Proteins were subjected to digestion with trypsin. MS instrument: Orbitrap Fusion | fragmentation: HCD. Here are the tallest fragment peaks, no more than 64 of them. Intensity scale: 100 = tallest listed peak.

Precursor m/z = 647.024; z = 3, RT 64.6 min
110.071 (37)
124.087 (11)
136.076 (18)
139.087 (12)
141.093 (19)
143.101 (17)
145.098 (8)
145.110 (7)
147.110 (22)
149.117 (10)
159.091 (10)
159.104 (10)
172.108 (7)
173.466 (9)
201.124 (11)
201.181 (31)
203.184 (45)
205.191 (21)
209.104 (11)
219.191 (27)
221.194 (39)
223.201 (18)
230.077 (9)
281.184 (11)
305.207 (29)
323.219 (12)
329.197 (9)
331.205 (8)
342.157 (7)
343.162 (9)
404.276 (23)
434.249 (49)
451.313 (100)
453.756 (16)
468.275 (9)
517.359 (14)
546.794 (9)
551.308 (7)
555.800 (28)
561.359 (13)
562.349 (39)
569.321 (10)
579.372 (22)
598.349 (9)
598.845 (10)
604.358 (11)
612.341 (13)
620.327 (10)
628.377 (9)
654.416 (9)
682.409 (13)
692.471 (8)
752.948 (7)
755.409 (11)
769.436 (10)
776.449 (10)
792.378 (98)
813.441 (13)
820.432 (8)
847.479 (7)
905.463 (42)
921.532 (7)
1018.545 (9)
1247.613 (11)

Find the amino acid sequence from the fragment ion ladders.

The precursor ion (m/z 647.024, charge 3+) has a neutral mass of 1938.050 Da.

y ladder (C-terminus first), start = water + proton (19.018):
y1 451.313: +432.295 = K(+304.21)
y2 579.372: +128.059 = Q
y 921.532: +342.160 = a stretch that the mass alone does not identify
Mass difference, last y ion to MH+: 1017.53 = a stretch that the mass alone does not identify

b series read N-terminus first; origin at a proton (1.007):
b1 434.249: +433.242 = E with the terminal +304.21
b2 620.327: +186.078 = W
b4 792.378: +172.051 = a gap that fits D + G (order open)
b5 905.463: +113.085 = L/I
b6 1018.545: +113.082 = L/I
b8 1247.613: +229.068 = a gap that fits D + N (order open)
Difference between MH+ less water and the last b ion: 673.43 = a stretch that the mass alone does not identify

Across the two ladders, b 1247.613 to the complement of y 579.372: 113.08 = L/I

What the steps support is (itraq8)-EW<gap 172.051>LL<gap 229.068>LQK(itraq8); they leave the rest open. I and L are not distinguished.

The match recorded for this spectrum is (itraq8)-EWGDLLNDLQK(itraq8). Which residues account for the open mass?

- GD: calculated 172.048, observed 172.051
- ND: calculated 229.070, observed 229.068
Total: 1938.067 Da calculated, 1938.050 Da from the precursor.

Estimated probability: 99%
Assignments: 159.09: immonium W, 434.25: b1, 451.31: y1, 561.36: y2-H2O, 562.35: y2-NH3, 579.37: y2, 620.33: b2, 792.38: b4, 905.46: b5, 921.53: y5, 1018.55: b6, 1247.61: b8